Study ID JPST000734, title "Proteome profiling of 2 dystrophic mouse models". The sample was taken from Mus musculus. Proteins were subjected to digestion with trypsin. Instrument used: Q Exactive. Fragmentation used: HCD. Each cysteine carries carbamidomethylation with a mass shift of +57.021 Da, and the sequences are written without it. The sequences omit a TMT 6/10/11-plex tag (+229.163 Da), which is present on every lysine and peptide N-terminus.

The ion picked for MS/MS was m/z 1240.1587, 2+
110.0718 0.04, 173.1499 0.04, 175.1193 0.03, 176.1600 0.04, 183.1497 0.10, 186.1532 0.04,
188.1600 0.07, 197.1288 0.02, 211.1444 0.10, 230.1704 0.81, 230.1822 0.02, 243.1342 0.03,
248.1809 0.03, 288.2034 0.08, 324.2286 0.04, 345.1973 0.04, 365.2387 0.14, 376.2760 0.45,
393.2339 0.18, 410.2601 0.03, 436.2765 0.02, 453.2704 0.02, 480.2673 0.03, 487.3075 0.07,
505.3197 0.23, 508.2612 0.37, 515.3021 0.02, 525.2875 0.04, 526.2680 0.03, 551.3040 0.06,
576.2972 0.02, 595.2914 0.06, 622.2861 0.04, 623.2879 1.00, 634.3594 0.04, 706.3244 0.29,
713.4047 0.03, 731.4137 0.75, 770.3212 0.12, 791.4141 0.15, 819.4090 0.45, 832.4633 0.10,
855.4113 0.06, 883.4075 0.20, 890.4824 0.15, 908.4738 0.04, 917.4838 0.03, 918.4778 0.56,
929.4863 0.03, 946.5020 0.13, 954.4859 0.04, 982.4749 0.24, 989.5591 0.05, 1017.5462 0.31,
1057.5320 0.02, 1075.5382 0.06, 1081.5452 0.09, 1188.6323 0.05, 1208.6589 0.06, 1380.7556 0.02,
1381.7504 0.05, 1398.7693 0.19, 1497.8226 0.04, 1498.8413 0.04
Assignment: YDDM(ox)LVVPIIENTPEEK
Posterior probability: 0.99
Molecular formula: C105[13C]8H181N21[15N]2O36S; Monoisotopic mass: 2478.2969 Da; Measured neutral mass: 2478.303 Da
Ion assignments:
183.15 internal-PI-CO
197.13 internal-VP
211.14 internal-PI
230.17 tag ion
243.13 internal-IE
324.23 internal-PII
365.24 a1
376.28 y1
393.23 b1
453.27 internal-PIIE
480.27 a2
487.31 y2-H2O
505.32 y2
508.26 b2
595.29 a3
623.29 b3
634.36 y3
706.32 b4-CH4SO
713.40 y4-H2O
731.41 y4
770.32 b4
819.41 b5-CH4SO
832.46 y5
855.41 a5
883.41 b5
918.48 b6-CH4SO
929.49 y6-NH3
946.50 y6
954.49 a6
982.47 b6
1017.55 b7-CH4SO
1057.53 y7-H2O
1075.54 y7
1081.55 b7
1188.63 y8
1380.76 y10-H2O
1381.75 y10-NH3
1398.77 y10